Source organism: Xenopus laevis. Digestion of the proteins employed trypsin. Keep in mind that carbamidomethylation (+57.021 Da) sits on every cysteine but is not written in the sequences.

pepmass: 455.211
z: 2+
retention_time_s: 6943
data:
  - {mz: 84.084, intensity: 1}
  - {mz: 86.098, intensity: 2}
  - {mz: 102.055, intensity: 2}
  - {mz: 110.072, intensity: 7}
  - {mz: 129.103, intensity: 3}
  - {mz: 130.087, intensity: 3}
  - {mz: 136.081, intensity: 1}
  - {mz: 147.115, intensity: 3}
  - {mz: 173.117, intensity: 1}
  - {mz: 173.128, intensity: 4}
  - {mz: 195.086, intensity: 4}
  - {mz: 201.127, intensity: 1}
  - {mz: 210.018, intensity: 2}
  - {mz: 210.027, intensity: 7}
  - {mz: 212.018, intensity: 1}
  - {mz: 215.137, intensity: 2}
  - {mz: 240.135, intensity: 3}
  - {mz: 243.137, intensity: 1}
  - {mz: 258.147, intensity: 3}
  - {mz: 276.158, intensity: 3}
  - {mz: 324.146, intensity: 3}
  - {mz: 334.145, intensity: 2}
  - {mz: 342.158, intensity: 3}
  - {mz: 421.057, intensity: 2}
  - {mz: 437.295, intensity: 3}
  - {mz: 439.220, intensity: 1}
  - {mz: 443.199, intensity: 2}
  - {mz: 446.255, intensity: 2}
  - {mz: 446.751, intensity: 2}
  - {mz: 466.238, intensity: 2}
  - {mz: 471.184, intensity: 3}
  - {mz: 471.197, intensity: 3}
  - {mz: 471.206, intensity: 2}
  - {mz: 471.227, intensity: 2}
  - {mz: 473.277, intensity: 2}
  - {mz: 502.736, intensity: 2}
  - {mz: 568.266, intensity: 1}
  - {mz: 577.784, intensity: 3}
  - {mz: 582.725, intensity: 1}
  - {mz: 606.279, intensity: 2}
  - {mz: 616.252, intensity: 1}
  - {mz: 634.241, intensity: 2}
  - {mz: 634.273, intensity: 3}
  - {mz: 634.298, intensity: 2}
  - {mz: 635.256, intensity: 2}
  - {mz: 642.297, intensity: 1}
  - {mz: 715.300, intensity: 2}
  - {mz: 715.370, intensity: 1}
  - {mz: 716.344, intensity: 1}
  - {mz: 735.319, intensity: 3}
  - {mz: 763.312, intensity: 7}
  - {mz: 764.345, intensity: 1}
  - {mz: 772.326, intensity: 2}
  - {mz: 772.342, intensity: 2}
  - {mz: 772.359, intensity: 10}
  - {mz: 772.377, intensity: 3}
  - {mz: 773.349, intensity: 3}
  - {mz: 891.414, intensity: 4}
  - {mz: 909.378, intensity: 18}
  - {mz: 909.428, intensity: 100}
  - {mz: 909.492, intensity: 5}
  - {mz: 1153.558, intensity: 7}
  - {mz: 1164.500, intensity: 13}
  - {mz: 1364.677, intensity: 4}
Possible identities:
  HGFEYEK, probability 99%
Modifications: none | Elemental formula: C42H56N10O13 | Theoretical neutral mass: 908.4028 Da | Intensity explained: 57% | Bonds covered: 6 of 6 | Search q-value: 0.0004 | Order not shown by the fragments: none
Labelled peaks: 84.084: imm. K-NH3, 102.055: imm. E, 110.072: imm. H, 129.103: y1-H2O, 130.087: y1-NH3, 147.115: y1, 195.086: b2, 258.147: y2-H2O, 276.158: y2, 324.146: b3-H2O, 342.158: b3, 439.220: y3, 471.197: b4, 568.266: y4, 606.279: a5, 616.252: b5-H2O, 634.273: b5, 735.319: a6, 763.312: b6, 772.359: y6, 909.428: parent